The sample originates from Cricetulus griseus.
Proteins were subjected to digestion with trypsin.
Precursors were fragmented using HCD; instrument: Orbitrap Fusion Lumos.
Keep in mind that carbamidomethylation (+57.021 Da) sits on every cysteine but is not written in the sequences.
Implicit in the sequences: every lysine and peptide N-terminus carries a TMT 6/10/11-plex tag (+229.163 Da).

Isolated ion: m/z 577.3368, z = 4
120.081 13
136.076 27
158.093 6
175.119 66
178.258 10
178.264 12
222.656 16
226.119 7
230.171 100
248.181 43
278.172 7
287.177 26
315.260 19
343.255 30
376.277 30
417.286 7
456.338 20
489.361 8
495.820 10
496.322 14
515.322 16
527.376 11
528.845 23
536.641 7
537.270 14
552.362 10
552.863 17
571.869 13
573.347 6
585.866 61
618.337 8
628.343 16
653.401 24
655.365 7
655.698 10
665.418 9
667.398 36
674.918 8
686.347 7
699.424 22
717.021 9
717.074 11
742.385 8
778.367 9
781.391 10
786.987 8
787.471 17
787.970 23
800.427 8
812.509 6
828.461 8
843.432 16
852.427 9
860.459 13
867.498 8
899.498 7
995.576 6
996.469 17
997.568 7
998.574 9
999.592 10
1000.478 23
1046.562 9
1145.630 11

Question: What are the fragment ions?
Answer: y1 at 175.119, y3^2 at 222.656, y4 at 573.347, y4^2 at 287.177, y7 at 860.459, y11^3 at 536.641, y15^3 at 655.365, b1 at 343.255, b2 at 456.338, b3 at 527.376, b5 at 699.424, b6^2 at 528.845, b7^2 at 585.866, b8^2 at 667.398, b12^2 at 867.498, y1-NH3 at 158.093, y4-H2O^2 at 278.172, y6-NH3 at 742.385, y7-NH3 at 843.432, a1 at 315.260, Y immonium at 136.076, cleaved tag at 230.171, y15^3 M+1 at 655.698

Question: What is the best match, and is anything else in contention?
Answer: {"ILAGDKNYITADELRR": "99%"}
Further peaks fit a co-eluting peptide: KVFASLPQVER [z=3] - y5 at 628.343, y7 at 828.461, y8 at 899.498, y9 at 1046.562, y10 at 1145.630